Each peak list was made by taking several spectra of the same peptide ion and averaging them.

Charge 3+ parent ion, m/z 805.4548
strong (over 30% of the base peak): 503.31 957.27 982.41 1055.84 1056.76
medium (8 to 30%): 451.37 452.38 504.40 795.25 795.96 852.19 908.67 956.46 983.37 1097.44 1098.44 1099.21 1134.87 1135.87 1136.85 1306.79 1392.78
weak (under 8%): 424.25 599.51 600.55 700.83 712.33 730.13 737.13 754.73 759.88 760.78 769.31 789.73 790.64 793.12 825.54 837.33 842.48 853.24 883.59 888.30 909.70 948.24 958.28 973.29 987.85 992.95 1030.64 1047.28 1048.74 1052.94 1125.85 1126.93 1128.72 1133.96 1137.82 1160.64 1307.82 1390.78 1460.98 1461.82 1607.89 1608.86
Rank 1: (itraq8)-FFIIATAFSRPQIDAIGSR
Estimated confidence: 0.99
Other contenders: none in contention
Modifications: an iTRAQ 8-plex tag on the N-terminus
Backbone bonds with an ion: 8 of 18
From protein: Protein Iojap, chloroplastic (IJ, Q9LDY9)
Protein's organism: Arabidopsis thaliana
Residues the ladder does not order: T6-R10, P11-D14, A15-I16, G17-R19
Assignments: a1 (424.25), y5 (503.31), y5 13C (504.40), b2 (599.51), b3 (712.33), b10^2+ (730.13), y14^2+ (759.88), y15^2+ (795.25), b4 (825.54), y16^2+ (852.19), y17^2+ (908.67), y9 (956.46), y18^2+ (982.41), b16^2+ (1048.74)

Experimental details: In terms of species, the sample is from Arabidopsis thaliana. Which fragmentation method? CID. Fragment m/z values are accurate only to about 0.5.